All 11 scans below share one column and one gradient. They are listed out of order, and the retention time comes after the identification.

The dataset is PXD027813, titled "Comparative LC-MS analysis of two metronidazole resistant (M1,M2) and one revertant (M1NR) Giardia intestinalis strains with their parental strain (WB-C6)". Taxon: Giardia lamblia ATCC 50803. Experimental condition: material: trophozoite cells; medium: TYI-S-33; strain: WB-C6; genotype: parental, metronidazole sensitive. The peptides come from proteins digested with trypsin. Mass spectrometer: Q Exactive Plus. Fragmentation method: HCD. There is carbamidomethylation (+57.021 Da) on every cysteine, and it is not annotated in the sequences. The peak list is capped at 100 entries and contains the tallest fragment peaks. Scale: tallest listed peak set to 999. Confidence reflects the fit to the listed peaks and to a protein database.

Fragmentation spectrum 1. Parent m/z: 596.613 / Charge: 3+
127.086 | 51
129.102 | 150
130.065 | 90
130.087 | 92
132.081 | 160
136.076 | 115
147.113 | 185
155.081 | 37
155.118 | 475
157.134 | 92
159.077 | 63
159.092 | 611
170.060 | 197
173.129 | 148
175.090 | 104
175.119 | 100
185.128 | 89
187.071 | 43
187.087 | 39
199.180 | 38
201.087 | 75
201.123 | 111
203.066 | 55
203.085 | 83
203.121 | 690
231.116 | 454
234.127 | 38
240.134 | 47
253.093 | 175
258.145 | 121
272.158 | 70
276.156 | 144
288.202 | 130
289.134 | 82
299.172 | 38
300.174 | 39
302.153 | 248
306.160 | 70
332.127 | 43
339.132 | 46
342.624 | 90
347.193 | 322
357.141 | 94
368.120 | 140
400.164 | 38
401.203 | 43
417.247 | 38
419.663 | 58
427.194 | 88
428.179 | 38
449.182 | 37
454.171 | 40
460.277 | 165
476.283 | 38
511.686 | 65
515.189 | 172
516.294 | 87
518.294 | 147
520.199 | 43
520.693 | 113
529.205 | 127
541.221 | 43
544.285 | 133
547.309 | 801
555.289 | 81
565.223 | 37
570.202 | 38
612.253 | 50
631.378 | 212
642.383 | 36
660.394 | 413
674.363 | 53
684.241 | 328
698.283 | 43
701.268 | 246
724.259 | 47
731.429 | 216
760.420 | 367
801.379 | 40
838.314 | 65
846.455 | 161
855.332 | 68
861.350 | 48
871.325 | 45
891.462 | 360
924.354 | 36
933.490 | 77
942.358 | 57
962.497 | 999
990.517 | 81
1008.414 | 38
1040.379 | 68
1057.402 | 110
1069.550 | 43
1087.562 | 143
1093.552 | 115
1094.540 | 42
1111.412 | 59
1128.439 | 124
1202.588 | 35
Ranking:
#1 WFDHDPGSDALSIAEK (confidence 99%)
Interpreted peaks:
547.309  y(5)
159.092  imm(W)
660.394  y(6)
347.193  y(3)
701.268  b(5)
731.429  y(7)
147.113  y(1)
515.189  int(FDHD)
460.277  y(4)
846.455  y(8)
129.102  y(1)-H2O
276.156  y(2)
1087.562  y(11)
368.120  int(DHD)
544.285  y(11)++
529.205  b(9)++
1128.439  b(10)
258.145  y(2)-H2O
1057.402  b(9)
357.141  int(DPGS)
130.087  y(1)-NH3
990.517  y(10)
933.490  y(9)
306.160  a(2)
520.199  b(9)-H2O++
1069.550  y(11)-H2O
401.203  int(SIAE)
801.379  y(15)++
400.164  int(FDH)
428.179  b(7)++
449.182  b(3)
642.383  y(6)-H2O
1202.588  y(12)
Eluted at 72.4 min

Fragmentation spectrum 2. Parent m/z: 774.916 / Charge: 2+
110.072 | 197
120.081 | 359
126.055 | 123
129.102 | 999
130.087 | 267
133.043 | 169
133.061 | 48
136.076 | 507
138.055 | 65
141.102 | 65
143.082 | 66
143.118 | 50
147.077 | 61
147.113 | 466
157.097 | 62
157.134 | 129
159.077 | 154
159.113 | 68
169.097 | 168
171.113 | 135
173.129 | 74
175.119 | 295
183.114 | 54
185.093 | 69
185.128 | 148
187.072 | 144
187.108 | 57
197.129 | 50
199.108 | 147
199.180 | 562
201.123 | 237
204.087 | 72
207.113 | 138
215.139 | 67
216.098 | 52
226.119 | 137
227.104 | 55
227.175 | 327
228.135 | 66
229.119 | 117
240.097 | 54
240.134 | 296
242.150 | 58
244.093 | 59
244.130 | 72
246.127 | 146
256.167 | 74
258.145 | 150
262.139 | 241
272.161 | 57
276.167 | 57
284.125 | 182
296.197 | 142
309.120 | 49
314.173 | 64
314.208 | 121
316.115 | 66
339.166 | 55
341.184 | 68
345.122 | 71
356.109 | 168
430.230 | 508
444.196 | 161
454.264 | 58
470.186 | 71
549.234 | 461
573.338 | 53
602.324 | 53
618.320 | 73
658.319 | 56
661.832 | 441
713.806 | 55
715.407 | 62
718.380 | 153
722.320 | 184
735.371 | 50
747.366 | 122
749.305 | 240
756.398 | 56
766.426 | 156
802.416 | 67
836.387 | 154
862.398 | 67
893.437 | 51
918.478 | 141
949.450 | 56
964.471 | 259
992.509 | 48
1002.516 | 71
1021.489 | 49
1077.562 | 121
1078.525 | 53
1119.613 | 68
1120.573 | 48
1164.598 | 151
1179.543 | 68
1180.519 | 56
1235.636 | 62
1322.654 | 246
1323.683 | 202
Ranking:
#1 LLSASLKENYPADK (confidence 99%)
Interpreted peaks:
129.102  y(1)-H2O
199.180  a(2)
430.230  y(4)
136.076  imm(Y)
147.113  y(1)
661.832  y(12)++
227.175  b(2)
130.087  y(1)-NH3
964.471  y(8)
1322.654  y(12)
262.139  y(2)
284.125  int(PAD)
836.387  y(7)
718.380  y(13)++
1164.598  y(10)
296.197  b(3)-H2O
314.208  b(3)
1077.562  y(9)
618.320  y(11)++
244.130  y(2)-H2O
1119.613  b(10)
1235.636  y(11)
454.264  b(5)-H2O
272.161  int(LSA)
Eluted at 45.1 min

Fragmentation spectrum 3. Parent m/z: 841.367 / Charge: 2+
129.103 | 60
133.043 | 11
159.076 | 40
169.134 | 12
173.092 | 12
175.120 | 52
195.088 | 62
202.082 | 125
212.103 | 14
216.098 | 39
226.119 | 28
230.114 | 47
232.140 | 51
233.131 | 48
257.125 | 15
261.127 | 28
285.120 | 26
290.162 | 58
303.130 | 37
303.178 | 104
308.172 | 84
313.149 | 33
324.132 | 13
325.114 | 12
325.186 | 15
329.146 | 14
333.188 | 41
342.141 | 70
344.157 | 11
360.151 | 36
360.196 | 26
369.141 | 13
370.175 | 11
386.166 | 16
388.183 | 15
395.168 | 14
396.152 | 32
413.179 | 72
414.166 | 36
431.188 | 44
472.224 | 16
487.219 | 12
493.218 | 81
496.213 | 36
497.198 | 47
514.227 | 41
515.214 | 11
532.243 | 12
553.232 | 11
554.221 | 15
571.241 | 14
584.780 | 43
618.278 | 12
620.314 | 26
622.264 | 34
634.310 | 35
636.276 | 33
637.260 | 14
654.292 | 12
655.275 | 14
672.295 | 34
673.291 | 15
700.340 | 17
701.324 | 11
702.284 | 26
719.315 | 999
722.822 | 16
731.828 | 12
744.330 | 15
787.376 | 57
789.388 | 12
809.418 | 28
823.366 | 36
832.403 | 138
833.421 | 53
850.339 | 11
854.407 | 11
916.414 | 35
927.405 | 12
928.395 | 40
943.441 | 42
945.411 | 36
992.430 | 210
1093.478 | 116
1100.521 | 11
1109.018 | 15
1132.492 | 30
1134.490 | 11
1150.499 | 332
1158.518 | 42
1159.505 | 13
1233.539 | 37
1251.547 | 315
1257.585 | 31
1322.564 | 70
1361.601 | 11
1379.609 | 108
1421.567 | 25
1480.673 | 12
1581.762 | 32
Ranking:
#1 SNTGATGTCIPECTGR (confidence 99%)
Interpreted peaks:
719.315  y(6)
1150.499  y(10)
1251.547  y(11)
992.430  y(8)
832.403  y(7)
202.082  b(2)
1093.478  y(9)
1379.609  y(13)
493.218  y(4)
413.179  b(5)-H2O
342.141  b(4)-H2O
175.120  y(1)
232.140  y(2)
230.114  int(TGA)
431.188  b(5)
333.188  y(3)
514.227  b(6)-H2O
159.076  int(TG)
216.098  int(NT)
1233.539  y(11)-H2O
303.130  b(3)
360.151  b(4)
945.411  b(10)-H2O
414.166  b(5)-NH3
672.295  b(8)-H2O
622.264  y(5)
1132.492  y(10)-H2O
702.284  y(6)-NH3
285.120  b(3)-H2O
472.224  int(TCIP)
212.103  int(TGA-H2O)
571.241  b(7)-H2O
532.243  b(6)
731.828  y(14)-H2O++
173.092  int(AT)
515.214  b(6)-NH3
133.043  imm(C(cam))
1361.601  y(13)-H2O
850.339  b(9)
344.157  int(NTGA)
Probable second peptide in the scan: HGIPNASHEPQVVNQESGGAPDQR, charge 3, m/z 842.07; its peaks: b(2) 195.088, y(2) 303.178, b(3) 308.172, y(7) 700.340, y(8) 787.376, y(9) 916.414, b(9) 943.441, y(11) 1158.518, y(12) 1257.585, y(15) 1581.762
Eluted at 34.5 min

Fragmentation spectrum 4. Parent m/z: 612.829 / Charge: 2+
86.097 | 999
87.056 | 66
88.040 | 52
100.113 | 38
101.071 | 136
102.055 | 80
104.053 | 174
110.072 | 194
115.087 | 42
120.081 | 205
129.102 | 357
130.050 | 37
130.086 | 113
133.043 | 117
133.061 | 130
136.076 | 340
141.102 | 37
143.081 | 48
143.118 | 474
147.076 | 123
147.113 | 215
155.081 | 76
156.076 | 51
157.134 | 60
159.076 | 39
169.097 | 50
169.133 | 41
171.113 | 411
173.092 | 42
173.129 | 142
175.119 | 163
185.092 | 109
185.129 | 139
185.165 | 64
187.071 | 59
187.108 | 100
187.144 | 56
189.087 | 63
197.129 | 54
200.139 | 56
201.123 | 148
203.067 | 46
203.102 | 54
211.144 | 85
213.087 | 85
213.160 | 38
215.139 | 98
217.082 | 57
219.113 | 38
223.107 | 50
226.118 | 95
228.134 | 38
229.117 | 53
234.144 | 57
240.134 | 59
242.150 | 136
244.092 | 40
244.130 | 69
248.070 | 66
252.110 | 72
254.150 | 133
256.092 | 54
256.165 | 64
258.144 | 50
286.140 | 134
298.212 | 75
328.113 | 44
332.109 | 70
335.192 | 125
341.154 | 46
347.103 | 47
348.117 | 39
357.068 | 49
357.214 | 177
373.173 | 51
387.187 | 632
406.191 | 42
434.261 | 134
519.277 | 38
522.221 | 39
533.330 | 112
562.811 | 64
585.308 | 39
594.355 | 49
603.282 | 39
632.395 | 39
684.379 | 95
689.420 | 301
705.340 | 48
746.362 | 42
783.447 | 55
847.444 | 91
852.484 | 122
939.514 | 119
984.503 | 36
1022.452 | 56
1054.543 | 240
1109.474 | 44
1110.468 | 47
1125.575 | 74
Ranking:
#1 VADSYGVVVTSK (confidence 99%)
Interpreted peaks:
143.118  a(2)
171.113  b(2)
129.102  y(1)-H2O
136.076  imm(Y)
689.420  y(7)
1054.543  y(10)
147.113  y(1)
434.261  y(4)
286.140  b(3)
335.192  y(3)
852.484  y(8)
939.514  y(9)
130.086  y(1)-NH3
533.330  y(5)
298.212  int(VVV)
1125.575  y(11)
256.165  int(GVV)
234.144  y(2)
88.040  imm(D)
373.173  b(4)
258.144  a(3)
632.395  y(6)
Eluted at 42.9 min

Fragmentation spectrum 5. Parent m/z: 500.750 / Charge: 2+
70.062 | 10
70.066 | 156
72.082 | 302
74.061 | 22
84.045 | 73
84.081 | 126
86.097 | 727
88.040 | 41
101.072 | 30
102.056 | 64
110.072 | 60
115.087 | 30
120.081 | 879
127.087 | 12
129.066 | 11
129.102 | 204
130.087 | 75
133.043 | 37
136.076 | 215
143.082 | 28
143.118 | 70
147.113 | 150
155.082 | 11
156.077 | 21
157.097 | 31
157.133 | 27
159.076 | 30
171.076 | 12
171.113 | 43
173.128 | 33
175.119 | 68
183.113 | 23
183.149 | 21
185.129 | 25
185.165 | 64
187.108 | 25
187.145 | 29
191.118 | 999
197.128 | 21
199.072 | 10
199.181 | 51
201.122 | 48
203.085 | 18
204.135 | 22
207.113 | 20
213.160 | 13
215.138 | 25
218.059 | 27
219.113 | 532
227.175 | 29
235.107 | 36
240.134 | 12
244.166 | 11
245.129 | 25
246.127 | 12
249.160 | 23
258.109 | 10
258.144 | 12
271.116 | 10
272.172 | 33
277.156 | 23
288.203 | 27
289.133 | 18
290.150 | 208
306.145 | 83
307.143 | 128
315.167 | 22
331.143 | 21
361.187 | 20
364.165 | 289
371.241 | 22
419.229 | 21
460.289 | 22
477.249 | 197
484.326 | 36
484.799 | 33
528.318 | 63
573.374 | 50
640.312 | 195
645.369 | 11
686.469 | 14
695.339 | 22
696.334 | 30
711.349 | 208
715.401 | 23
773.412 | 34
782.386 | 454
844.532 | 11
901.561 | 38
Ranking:
#1 AFAAYLGCK (confidence 99%)
Interpreted peaks:
191.118  a(2)
120.081  imm(F)
86.097  imm(L/I)
219.113  b(2)
782.386  y(7)
364.165  y(3)
136.076  imm(Y)
290.150  b(3)
711.349  y(6)
129.102  y(1)-H2O
477.249  y(4)
640.312  y(5)
147.113  y(1)
307.143  y(2)
84.081  imm(K-NH3)
306.145  int(AAY)
130.087  y(1)-NH3
143.118  int(LG-CO)
171.113  int(LG)
133.043  imm(C(cam))
235.107  int(AY)
115.087  int(AA-CO)
143.082  int(AA)
218.059  int(GC)
249.160  int(YL-CO)
277.156  int(YL)
331.143  int(LGC)
419.229  int(AAYL)
207.113  int(AY-CO)
361.187  b(4)
289.133  y(2)-H2O
Eluted at 52.5 min

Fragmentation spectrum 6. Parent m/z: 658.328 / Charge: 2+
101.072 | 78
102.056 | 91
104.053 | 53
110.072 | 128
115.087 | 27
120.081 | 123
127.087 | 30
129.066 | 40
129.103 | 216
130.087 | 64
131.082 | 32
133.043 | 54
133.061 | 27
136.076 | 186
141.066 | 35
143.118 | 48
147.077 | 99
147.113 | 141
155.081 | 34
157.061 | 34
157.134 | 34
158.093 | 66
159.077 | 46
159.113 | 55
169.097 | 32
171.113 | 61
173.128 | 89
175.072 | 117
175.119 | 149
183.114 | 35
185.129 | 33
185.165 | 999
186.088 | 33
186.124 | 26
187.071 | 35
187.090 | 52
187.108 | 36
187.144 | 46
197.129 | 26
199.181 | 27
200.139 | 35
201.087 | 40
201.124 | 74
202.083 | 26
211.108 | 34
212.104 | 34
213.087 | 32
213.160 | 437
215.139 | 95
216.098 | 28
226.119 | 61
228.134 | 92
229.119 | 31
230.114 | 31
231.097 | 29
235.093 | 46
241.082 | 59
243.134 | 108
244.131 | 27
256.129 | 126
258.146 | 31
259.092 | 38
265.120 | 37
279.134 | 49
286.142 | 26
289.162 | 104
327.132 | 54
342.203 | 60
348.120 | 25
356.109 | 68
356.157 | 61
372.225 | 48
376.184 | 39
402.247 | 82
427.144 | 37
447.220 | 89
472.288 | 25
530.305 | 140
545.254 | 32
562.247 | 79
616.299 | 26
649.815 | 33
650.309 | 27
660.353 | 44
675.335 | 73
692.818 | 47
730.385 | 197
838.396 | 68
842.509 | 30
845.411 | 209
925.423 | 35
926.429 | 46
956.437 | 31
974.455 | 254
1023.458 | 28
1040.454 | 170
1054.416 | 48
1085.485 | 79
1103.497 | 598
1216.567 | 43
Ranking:
#1 VIEEDAEQLNR (confidence 99%)
Interpreted peaks:
185.165  a(2)
1103.497  y(9)
213.160  b(2)
974.455  y(8)
845.411  y(7)
730.385  y(6)
175.119  y(1)
530.305  y(4)
243.134  int(IE)
289.162  y(2)
215.139  int(IE-CO)
228.134  int(LN)
102.056  imm(E)
402.247  y(3)
1085.485  y(9)-H2O
101.072  imm(Q)
158.093  y(1)-NH3
342.203  b(3)
241.082  int(EE-H2O)
159.077  int(DA-CO)
201.087  int(AE)
259.092  int(EE)
200.139  int(LN-CO)
187.071  int(DA)
649.815  p-NH3++
956.437  y(8)-H2O
231.097  int(EE-CO)
Eluted at 39.5 min

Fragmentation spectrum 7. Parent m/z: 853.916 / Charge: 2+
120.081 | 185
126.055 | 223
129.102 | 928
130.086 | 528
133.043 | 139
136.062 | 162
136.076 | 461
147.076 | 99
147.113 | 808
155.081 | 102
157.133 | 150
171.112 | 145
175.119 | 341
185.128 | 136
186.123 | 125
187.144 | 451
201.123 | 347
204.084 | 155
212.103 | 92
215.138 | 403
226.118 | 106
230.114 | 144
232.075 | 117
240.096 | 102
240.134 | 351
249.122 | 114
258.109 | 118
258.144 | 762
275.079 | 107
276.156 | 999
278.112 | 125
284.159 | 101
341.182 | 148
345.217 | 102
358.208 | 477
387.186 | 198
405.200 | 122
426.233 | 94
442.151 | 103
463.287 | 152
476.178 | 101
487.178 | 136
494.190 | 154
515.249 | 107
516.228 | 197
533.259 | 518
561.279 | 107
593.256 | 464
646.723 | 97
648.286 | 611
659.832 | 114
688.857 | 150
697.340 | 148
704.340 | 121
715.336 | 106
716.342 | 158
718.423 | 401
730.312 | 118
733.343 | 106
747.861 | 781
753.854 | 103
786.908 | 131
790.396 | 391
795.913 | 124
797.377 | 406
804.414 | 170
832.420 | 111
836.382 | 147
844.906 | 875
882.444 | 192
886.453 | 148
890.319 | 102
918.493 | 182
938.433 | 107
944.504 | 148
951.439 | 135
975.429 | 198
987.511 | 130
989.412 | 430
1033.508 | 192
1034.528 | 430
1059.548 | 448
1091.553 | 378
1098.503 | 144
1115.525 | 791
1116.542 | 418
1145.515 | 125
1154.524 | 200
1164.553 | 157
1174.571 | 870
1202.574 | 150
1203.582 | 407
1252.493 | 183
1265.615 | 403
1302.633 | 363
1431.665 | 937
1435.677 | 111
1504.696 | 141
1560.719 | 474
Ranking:
#1 ISTFIRPEDDQEEK (confidence 99%)
Interpreted peaks:
276.156  y(2)
1431.665  b(12)
129.102  y(1)-H2O
844.906  p-H2O++
1174.571  b(10)
147.113  y(1)
258.144  y(2)-H2O
648.286  y(5)
130.086  y(1)-NH3
533.259  y(4)
1560.719  b(13)
1059.548  b(9)
989.412  y(8)
797.377  y(13)++
718.423  b(6)
1302.633  b(11)
201.123  b(2)
387.186  y(3)-H2O
516.228  y(4)-NH3
120.081  imm(F)
716.342  b(12)++
944.504  b(8)
230.114  int(QE-CO)
1145.515  y(9)
405.200  y(3)
258.109  int(QE)
249.122  int(TF)
515.249  y(4)-H2O
753.854  y(12)++
240.096  int(QE-H2O)
284.159  b(3)-H2O
Eluted at 43.2 min

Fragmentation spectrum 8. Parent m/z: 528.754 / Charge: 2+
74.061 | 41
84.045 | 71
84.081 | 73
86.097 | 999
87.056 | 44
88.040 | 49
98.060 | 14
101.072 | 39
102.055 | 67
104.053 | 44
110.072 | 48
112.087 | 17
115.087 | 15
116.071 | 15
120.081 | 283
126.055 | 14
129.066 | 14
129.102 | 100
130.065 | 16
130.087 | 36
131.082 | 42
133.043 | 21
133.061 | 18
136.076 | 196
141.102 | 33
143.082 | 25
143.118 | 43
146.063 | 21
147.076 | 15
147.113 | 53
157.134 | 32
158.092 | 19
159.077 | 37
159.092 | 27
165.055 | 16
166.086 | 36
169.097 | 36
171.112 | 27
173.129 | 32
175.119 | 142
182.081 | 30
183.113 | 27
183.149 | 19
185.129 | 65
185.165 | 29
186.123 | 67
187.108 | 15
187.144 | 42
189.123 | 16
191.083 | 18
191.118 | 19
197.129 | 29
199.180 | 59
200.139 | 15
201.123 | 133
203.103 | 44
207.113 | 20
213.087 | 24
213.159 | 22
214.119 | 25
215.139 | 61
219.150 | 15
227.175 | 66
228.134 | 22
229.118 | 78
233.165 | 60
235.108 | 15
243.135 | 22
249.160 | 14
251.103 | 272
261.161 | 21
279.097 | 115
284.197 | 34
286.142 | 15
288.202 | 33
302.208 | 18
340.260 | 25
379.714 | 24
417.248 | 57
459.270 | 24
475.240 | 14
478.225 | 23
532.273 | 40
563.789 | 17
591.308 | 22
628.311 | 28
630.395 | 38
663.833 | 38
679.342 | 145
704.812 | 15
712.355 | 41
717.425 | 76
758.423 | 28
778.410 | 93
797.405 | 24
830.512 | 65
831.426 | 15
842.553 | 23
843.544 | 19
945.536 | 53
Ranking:
#1 DYVFDLER (confidence 98%)
Interpreted peaks:
86.097  imm(L/I)
120.081  imm(F)
251.103  a(2)
136.076  imm(Y)
679.342  y(5)
175.119  y(1)
201.123  int(DL-CO)
279.097  b(2)
778.410  y(6)
229.118  int(DL)
84.045  imm(E-H2O)
102.055  imm(E)
215.139  int(LE-CO)
417.248  y(3)
88.040  a(1)
532.273  y(4)
243.135  int(LE)
158.092  y(1)-NH3
112.087  imm(R-NH3)
Eluted at 74.5 min

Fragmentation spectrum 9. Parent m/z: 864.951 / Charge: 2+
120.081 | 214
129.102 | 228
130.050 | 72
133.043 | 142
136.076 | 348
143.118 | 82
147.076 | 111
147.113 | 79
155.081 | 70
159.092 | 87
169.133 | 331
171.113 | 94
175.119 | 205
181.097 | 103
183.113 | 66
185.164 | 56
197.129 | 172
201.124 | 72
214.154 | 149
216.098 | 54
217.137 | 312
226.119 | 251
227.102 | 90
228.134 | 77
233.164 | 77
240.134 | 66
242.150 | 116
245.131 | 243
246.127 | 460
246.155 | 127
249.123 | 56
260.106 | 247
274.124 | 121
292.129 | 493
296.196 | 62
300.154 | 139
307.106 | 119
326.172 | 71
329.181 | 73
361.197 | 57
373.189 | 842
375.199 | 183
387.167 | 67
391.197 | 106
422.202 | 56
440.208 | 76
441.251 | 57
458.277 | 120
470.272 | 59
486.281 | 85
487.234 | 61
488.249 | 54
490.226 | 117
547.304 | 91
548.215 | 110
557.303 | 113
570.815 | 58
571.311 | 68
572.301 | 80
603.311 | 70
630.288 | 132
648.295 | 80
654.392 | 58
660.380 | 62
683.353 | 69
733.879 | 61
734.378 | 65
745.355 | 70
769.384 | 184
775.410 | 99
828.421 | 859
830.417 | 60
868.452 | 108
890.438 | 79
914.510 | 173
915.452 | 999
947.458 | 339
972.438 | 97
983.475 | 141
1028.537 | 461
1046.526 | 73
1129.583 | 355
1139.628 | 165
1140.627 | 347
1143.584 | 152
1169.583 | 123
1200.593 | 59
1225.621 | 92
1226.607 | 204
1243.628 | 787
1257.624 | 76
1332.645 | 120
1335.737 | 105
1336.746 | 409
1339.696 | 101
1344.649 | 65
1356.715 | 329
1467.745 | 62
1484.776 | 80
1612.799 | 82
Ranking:
#1 IMQINTLSPQLDEAR (confidence 99%)
Interpreted peaks:
915.452  y(8)
828.421  y(7)
373.189  b(3)
1243.628  y(11)
1028.537  y(9)
1129.583  y(10)
1356.715  y(12)
217.137  a(2)
226.119  int(PQ)
260.106  int(MQ)
245.131  b(2)
175.119  y(1)
1226.607  y(11)-NH3
375.199  y(3)
214.154  int(QI-CO)
246.155  y(2)
458.277  a(4)
490.226  y(4)
242.150  int(QI)
1339.696  y(12)-NH3
1225.621  y(11)-H2O
486.281  b(4)
1484.776  y(13)
228.134  int(IN)
329.181  int(INT)
201.124  int(LS)
603.311  y(5)
683.353  b(6)-H2O
183.113  int(LS-H2O)
734.378  y(13)-NH3++
1467.745  y(13)-NH3
487.234  int(MQIN)
733.879  y(13)-H2O++
216.098  int(NT)
Eluted at 72.8 min

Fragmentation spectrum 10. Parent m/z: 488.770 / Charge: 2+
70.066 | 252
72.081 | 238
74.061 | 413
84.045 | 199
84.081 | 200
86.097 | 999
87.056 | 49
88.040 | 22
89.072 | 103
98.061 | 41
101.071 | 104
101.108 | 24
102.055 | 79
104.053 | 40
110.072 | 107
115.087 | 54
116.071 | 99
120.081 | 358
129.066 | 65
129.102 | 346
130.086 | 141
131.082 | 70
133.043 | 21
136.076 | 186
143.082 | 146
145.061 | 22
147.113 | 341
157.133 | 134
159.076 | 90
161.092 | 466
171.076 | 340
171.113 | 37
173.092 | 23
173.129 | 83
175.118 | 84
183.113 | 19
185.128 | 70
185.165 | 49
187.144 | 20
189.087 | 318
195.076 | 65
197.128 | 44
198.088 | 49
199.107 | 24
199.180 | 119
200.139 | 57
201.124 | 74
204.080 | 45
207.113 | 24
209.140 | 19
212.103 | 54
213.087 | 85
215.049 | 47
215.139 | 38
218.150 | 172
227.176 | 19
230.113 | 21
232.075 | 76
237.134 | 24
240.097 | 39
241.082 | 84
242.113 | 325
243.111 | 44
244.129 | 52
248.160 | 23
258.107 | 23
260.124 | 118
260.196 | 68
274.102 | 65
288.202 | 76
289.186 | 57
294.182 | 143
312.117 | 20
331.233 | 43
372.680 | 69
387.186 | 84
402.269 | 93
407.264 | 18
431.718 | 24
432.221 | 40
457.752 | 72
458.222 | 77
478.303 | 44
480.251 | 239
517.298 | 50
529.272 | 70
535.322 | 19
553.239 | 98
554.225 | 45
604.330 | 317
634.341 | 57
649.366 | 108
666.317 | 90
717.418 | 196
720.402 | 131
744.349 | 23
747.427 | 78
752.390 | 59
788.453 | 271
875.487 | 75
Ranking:
#1 TSALSDAIAK (confidence 99%)
Interpreted peaks:
86.097  imm(L/I)
161.092  a(2)
74.061  a(1)
129.102  y(1)-H2O
147.113  y(1)
171.076  b(2)-H2O
242.113  b(3)-H2O
189.087  b(2)
604.330  y(6)
788.453  y(8)
480.251  p-NH3++
84.081  imm(K-NH3)
717.418  y(7)
218.150  y(2)
130.086  y(1)-NH3
157.133  int(AL-CO)
260.124  b(3)
402.269  y(4)
159.076  int(SA)
387.186  int(ALSD)
875.487  y(9)
201.124  y(2)-NH3
185.128  int(AL)
131.082  int(SA-CO)
274.102  int(SDA)
200.139  y(2)-H2O
517.298  y(5)
331.233  y(3)
101.108  imm(K)
88.040  imm(D)
Eluted at 36.4 min

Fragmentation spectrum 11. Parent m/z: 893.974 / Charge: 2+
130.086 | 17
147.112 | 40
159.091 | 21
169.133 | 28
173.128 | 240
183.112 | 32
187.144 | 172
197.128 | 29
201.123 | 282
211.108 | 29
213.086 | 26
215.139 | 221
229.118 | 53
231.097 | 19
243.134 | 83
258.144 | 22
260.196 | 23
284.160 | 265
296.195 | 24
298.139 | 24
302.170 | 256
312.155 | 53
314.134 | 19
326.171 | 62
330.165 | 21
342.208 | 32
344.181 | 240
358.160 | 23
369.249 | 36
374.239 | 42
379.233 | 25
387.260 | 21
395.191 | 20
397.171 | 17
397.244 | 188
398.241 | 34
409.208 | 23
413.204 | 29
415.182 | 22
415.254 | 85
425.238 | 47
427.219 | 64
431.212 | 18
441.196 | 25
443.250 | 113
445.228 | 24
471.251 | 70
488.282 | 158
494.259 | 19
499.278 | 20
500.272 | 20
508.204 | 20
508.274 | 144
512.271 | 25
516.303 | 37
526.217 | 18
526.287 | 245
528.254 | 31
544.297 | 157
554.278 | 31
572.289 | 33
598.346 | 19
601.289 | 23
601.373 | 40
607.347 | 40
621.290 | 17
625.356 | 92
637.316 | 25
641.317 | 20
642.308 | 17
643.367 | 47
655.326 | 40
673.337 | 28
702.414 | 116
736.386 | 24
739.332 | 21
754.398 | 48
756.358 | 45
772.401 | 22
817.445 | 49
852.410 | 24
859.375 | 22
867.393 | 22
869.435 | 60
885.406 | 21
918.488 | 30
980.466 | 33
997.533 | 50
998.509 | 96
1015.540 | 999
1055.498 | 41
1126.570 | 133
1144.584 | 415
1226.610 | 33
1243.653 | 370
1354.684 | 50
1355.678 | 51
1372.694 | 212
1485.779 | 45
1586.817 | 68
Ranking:
#1 TVTLEVEPTDTINNIK (confidence 99%)
Interpreted peaks:
1015.540  y(9)
1144.584  y(10)
1243.653  y(11)
201.123  b(2)
284.160  b(3)-H2O
302.170  b(3)
526.287  b(5)-H2O
173.128  a(2)
344.181  int(TLE)
215.139  int(TL)
1372.694  y(12)
397.244  b(4)-H2O
187.144  int(TL-CO)
488.282  y(4)
544.297  b(5)
508.274  y(9)++
1126.570  y(10)-H2O
702.414  y(6)
443.250  int(VTLE)
998.509  y(9)-NH3
625.356  b(6)-H2O
415.254  b(4)
243.134  int(LE)
471.251  y(4)-NH3
1586.817  y(14)
427.219  int(VEPT)
326.171  int(VEP)
312.155  int(DTI-H2O)
229.118  int(EV)
1355.678  y(12)-NH3
1354.684  y(12)-H2O
997.533  y(9)-H2O
817.445  y(7)
754.398  b(7)-H2O
643.367  b(6)
1485.779  y(13)
374.239  y(3)
147.112  y(1)
516.303  a(5)
183.112  b(2)-H2O
918.488  y(8)
197.128  int(TL-H2O)
211.108  int(EV-H2O)
260.196  y(2)
358.160  int(EVE)
772.401  b(7)
415.182  int(PTDT)
387.260  a(4)
330.165  int(DTI)
314.134  int(PTD)
431.212  int(TDTI)
642.308  int(PTDTIN)
130.086  y(1)-NH3
Eluted at 71.6 min